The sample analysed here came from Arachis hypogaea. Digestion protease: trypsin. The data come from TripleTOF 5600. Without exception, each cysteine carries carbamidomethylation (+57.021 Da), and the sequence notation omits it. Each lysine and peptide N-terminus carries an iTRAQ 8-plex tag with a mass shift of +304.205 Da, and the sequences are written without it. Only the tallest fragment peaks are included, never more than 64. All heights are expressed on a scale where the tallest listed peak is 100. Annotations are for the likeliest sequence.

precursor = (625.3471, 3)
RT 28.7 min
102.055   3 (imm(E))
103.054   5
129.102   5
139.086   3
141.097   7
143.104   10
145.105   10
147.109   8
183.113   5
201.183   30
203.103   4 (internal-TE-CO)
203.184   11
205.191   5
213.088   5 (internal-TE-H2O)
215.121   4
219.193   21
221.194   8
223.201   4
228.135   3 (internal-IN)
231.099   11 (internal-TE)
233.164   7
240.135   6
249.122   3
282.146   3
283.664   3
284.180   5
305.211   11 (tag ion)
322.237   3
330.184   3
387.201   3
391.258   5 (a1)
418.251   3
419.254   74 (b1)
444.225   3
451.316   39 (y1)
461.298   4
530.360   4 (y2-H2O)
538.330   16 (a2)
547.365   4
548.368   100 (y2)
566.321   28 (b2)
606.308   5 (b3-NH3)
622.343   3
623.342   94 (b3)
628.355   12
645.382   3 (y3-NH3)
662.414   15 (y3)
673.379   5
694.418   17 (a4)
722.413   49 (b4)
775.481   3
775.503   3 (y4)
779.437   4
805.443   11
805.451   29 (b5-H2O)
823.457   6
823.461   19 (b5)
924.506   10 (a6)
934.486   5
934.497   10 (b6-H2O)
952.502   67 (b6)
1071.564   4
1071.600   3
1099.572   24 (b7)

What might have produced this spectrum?
NFGVTEFINPK
Probability correct: 99%

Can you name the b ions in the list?
b1, b2, b3, b4, b5, b6 and b7.

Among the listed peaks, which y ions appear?
y1, y2, y3 and y4.